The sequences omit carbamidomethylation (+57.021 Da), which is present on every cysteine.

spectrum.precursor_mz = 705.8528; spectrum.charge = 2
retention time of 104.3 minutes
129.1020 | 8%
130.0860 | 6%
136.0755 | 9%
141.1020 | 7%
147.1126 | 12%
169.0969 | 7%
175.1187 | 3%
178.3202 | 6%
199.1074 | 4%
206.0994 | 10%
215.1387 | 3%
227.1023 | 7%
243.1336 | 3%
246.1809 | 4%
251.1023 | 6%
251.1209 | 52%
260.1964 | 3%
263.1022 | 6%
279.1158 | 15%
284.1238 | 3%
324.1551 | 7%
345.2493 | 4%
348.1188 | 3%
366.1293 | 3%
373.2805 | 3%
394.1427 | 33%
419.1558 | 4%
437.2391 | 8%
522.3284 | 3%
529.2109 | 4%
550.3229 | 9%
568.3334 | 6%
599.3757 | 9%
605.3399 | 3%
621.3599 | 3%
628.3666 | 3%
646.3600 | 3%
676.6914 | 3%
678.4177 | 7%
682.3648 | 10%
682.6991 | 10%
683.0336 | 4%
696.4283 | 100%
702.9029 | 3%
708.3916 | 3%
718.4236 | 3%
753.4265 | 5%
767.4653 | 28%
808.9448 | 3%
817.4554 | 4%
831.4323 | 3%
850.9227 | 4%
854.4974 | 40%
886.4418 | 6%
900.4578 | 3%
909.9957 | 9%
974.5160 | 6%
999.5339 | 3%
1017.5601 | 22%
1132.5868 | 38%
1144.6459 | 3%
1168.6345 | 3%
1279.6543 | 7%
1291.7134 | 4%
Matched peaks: {"y1 +K": 147.1126, "y2 +L": 260.1964, "y3 +L": 373.2805, "y5 +PE": 599.3757, "y6 +P": 696.4283, "y7 +A": 767.4653, "y8 +S": 854.4974, "y9 +Y": 1017.5601, "y10 +D": 1132.5868, "y11 +F": 1279.6543, "b2 +MF": 279.1158, "b3 +D": 394.1427, "y1-H2O": 129.1020, "y1-NH3": 130.0860, "y6-H2O": 678.4177, "a2": 251.1209, "AP-CO internal": 141.1020, "AP internal": 169.0969, "PE-CO internal": 199.1074, "EL-CO internal": 215.1387, "PE internal": 227.1023, "EL internal": 243.1336, "YS internal": 251.1023, "FD internal": 263.1022, "PPE internal": 324.1551, "DYS-H2O internal": 348.1188, "DYS internal": 366.1293, "PPEL internal": 437.2391, "PPELL internal": 550.3229, "Imm-Y": 136.0755}
Peptide matches: {"MFDYSAPPELLK": 0.99}
Monoisotopic mass: 1409.6901 Da | Explained intensity: 76% | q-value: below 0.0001 | Precursor neutral mass: 1409.691 Da

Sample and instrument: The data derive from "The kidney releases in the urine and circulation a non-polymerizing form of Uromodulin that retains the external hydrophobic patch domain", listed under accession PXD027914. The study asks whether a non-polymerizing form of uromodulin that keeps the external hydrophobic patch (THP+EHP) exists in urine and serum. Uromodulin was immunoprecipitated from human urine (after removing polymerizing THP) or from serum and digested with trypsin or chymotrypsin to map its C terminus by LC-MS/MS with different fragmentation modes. Experimental condition: organism: Homo sapiens; method: Orbitrap Fusion Lumos, trypsin digest, EThcD. Protein digestion was performed with trypsin. Fragmentation by HCD.